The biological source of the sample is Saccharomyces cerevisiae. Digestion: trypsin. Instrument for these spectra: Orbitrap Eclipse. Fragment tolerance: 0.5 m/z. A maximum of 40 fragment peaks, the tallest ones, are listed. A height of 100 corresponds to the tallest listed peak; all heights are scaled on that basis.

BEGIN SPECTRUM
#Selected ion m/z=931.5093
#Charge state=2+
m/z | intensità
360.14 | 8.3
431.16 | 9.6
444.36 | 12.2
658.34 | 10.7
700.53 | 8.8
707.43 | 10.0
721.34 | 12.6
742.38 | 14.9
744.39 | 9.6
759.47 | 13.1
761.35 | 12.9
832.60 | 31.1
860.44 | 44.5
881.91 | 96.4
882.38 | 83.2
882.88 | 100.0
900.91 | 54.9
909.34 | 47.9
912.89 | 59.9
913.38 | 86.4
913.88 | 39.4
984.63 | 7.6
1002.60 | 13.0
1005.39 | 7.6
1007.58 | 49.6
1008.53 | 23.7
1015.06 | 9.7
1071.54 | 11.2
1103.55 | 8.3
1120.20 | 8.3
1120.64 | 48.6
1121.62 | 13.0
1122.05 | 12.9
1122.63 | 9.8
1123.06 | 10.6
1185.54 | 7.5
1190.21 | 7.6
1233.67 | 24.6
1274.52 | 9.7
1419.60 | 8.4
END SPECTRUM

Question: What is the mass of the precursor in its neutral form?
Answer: The m/z less the proton mass (1.00728), all multiplied by 2, is 1861.004 Da.

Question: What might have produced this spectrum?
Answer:
- VVSQSQIIFTTNIAAGGR (0.99)

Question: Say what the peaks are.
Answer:
360.14: y4
431.16: y5
658.34: y7
742.38: b7
759.47: y8
832.60: y16^2
860.44: y9
881.91: y17^2
984.63: b9-H2O
1002.60: b9
1007.58: y10
1008.53: y10 iso1
1103.55: b10 or y11-NH3
1120.64: y11
1121.62: y11 iso1
1233.67: y12

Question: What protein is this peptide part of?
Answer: Putative ATP-dependent RNA helicase ECM32 (ECM32, P32644), residues 789 to 806.

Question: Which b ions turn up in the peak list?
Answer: b7 and b9.